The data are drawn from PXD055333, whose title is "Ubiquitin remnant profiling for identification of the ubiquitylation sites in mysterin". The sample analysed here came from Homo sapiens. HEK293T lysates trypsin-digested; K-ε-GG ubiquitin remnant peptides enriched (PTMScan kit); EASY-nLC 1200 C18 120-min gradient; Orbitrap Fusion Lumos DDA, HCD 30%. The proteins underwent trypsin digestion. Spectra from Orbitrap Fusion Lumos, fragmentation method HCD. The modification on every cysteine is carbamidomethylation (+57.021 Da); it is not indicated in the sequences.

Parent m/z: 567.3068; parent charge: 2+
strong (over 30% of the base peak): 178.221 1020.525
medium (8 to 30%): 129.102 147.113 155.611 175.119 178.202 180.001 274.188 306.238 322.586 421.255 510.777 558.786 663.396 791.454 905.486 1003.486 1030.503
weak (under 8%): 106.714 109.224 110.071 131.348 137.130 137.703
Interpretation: IDNQK(+114.04)FVR, probability 0.99
Elemental formula: C49H80N16O15
Explained intensity: 31%
Protein: RNA ligase 1 (RLIG1, Q8N999)
Residues: 310-317
Explained peaks: y1 at 175.119; y2 at 274.188; y3 at 421.255; y4 at 663.396; y5 at 791.454; y7 at 1020.525